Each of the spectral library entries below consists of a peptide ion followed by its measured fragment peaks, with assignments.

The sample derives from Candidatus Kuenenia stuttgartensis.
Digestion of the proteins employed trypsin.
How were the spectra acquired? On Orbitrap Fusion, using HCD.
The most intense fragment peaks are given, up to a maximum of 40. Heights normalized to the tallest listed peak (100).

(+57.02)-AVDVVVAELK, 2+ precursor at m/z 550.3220
#1 120.0815/4%
#2 129.1031/11% [y1-18]
#3 147.1137/8% [y1]
#4 150.0593/7%
#5 155.1188/12%
#6 173.1295/5%
#7 178.0543/5%
#8 183.1140/4%
#9 183.1502/4%
#10 185.1660/5%
#11 187.1453/7%
#12 200.1406/100% [a2]
#13 207.0810/6%
#14 228.1356/15% [b2]
#15 260.1984/10% [y2]
#16 298.1414/7%
#17 300.1570/5% [int VAE]
#18 314.1729/14% [int VDV]
#19 343.1631/19% [b3]
#20 371.2309/6% [y3-18]
#21 389.2416/6% [y3]
#22 413.2418/12% [int VDVV]
#23 442.2323/6% [b4]
#24 442.3046/6%
#25 442.7707/5%
#26 460.2791/16% [y4]
#27 477.2712/14%
#28 484.2793/8%
#29 559.3481/17% [y5]
#30 563.3069/5%
#31 613.3225/12%
#32 658.3711/5%
#33 658.4173/23% [y6]
#34 692.3502/6%
#35 724.4755/8%
#36 741.3094/8%
#37 757.4861/15% [y7]
#38 856.4827/9%
#39 872.5137/91% [y8]
#40 971.5824/12% [y9]
Reliability: 0.85

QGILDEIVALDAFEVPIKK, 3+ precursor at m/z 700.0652
#1 120.0815/20% [Imm-F]
#2 129.1030/11% [y1-18]
#3 173.4721/14%
#4 178.0543/28%
#5 183.1502/9% [int PI-28]
#6 186.0884/10% [b2]
#7 210.0264/22%
#8 211.1453/12% [int PI]
#9 229.1194/18% [int LD]
#10 245.0781/18% [int DE]
#11 263.1403/30%
#12 275.2090/15% [y2]
#13 282.1462/10% [b3-17]
#14 299.1729/17% [b3]
#15 300.1568/17% [int ALD]
#16 339.2406/18% [int PIK]
#17 358.1627/34% [int LDE]
#18 367.2361/9%
#19 395.2311/11% [b4-17]
#20 457.2318/12% [int DEIV]
#21 473.2783/10%
#22 485.3471/100% [y4]
#23 510.2588/11% [b5-17]
#24 584.4157/26% [y5]
#25 638.3176/20% [b6-18]
#26 656.3289/14% [b6]
#27 665.3956/10% [y12^2+]
#28 713.4600/27% [y6]
#29 751.4023/28% [b7-18]
#30 769.4131/26% [b7]
#31 843.9730/12% [y15^2+]
#32 850.4709/23% [b8-18]
#33 860.5281/43% [y7]
#34 868.4819/11% [b8]
#35 921.5083/24% [b9-18]
#36 931.5662/36% [y8]
#37 1046.5929/66% [y9]
#38 1159.6769/37% [y10]
#39 1230.7150/50% [y11]
#40 1329.7837/20% [y12]
Reliability: 0.99

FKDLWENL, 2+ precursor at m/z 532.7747
#1 120.0816/83% [Imm-F]
#2 129.1030/76%
#3 130.0658/38%
#4 131.5388/25%
#5 132.1028/50% [y1]
#6 159.0924/100% [Imm-W]
#7 160.0436/34%
#8 173.4692/30%
#9 173.4740/26%
#10 176.0210/36%
#11 178.0543/94%
#12 210.0264/40%
#13 212.0223/53%
#14 212.0931/39%
#15 226.0834/24%
#16 229.1196/66% [y2-17]
#17 234.0241/31%
#18 235.0105/53%
#19 239.0963/40%
#20 246.1461/60% [y2]
#21 267.0304/30%
#22 270.6528/23%
#23 276.1720/30% [b2]
#24 294.1464/42%
#25 296.0452/24%
#26 316.1309/30%
#27 318.1828/26%
#28 322.0559/74%
#29 324.0714/42%
#30 324.6552/24%
#31 340.1673/34%
#32 385.2101/48%
#33 391.1996/34% [b3]
#34 415.2001/33% [int DLW]
#35 482.3115/25%
#36 504.2846/33% [b4]
#37 544.2432/25% [y4-17]
#38 690.3670/33% [b5]
#39 819.4072/34% [b6]
#40 934.4351/78%
Reliability: 0.99

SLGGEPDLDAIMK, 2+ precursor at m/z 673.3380
#1 120.0815/13%
#2 129.1030/8% [y1-18]
#3 147.1136/10% [y1]
#4 155.0824/15%
#5 159.0926/12%
#6 173.1294/96% [a2]
#7 178.0543/19%
#8 187.1451/6%
#9 199.1817/12%
#10 201.1246/27% [b2]
#11 210.0265/11%
#12 213.1610/6%
#13 244.0942/12% [int GGE]
#14 258.1462/7% [b3]
#15 268.1671/6%
#16 268.9856/7%
#17 278.1547/8% [y2]
#18 326.2455/12%
#19 398.2053/6%
#20 416.2162/7% [a5]
#21 441.2003/11% [int PDLD]
#22 444.2108/7% [b5]
#23 451.7385/25% [y8^2+]
#24 462.2768/13% [y4]
#25 512.2377/18% [int PDLDA]
#26 559.8167/24%
#27 560.3181/27%
#28 577.3044/9% [y5]
#29 625.3212/13% [int PDLDAI]
#30 690.3892/14% [y6]
#31 805.4163/6% [y7]
#32 851.4667/22%
#33 868.4091/7%
#34 902.4700/100% [y8]
#35 959.4937/6%
#36 961.5073/8%
#37 1021.5731/10%
#38 1088.5343/10% [y10]
#39 1118.6271/11%
#40 1145.5564/58% [y11]
Reliability: 0.99

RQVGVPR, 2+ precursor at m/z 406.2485
#1 123.4869/26%
#2 123.5384/30%
#3 129.1029/26%
#4 131.0823/31%
#5 131.1394/34%
#6 139.2938/27%
#7 139.4642/30%
#8 148.4238/28%
#9 148.6074/27%
#10 157.1091/31% [y1-18]
#11 158.4817/29%
#12 158.6256/30%
#13 158.7478/26%
#14 169.5978/28%
#15 169.7570/26%
#16 169.8062/31%
#17 169.8186/29%
#18 173.4725/38%
#19 175.1198/40% [y1]
#20 178.0541/42%
#21 182.1525/29%
#22 182.1662/27%
#23 195.9023/28%
#24 211.1017/26%
#25 211.3479/26%
#26 228.4933/31%
#27 228.5021/27%
#28 247.9418/26%
#29 255.1463/54% [y2-17]
#30 269.9975/26%
#31 270.1437/27%
#32 288.9620/26%
#33 307.9947/86%
#34 395.5536/27%
#35 397.7367/100% [precursor-17^2+]
#36 494.1240/26%
#37 512.3325/48% [a5]
#38 527.3322/28% [y5]
#39 540.3279/58% [b5]
#40 655.3909/47% [y6]
Reliability: 0.95